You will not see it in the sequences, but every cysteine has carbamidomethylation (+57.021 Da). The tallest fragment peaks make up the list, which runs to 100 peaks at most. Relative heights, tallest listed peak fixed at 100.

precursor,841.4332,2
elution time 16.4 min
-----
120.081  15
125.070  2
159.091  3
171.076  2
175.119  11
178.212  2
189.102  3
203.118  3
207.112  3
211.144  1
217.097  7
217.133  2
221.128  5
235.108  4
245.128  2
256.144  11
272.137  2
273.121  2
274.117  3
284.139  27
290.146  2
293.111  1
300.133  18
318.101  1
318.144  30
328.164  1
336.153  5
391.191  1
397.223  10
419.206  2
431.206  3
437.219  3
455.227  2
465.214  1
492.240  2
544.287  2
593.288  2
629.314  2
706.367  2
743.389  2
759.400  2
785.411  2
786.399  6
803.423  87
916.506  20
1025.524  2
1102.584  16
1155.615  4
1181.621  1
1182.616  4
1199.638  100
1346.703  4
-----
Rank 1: FSTFPWLPLTTTDR
ID confidence: 0.99
Not ruled out: none in contention
Modifications: none
Intensity explained: 87%
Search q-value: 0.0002
Measured neutral mass: 1680.852 Da
Assigned peaks: Imm-F = 120.081 | Imm-W = 159.091 | y1 = 175.119 | a2 = 207.112 | internal LP = 211.144 | b2-H2O = 217.097 | internal FP-CO = 217.133 | b2 = 235.108 | internal FP = 245.128 | internal PW-CO = 256.144 | y2-H2O = 272.137 | y2-NH3 = 273.121 | internal PW = 284.139 | y2 = 290.146 | b3-H2O = 318.144 | b3 = 336.153 | y3 = 391.191 | internal PWL = 397.223 | internal FPW = 431.206 | b4-H2O = 465.214 | y4 = 492.240 | internal FPWL = 544.287 | y5 = 593.288 | internal PLTTTD = 629.314 | y6 = 706.367 | y7-H2O = 785.411 | y7-NH3 = 786.399 | y7 = 803.423 | y8 = 916.506 | y9 = 1102.584 | y10-H2O = 1181.621 | y10-NH3 = 1182.616 | y10 = 1199.638 | y11 = 1346.703

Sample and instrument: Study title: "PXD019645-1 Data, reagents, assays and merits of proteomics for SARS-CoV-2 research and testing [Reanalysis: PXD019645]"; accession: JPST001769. Protease used: trypsin. The mass spectrometer used for acquisition was Orbitrap Fusion Lumos.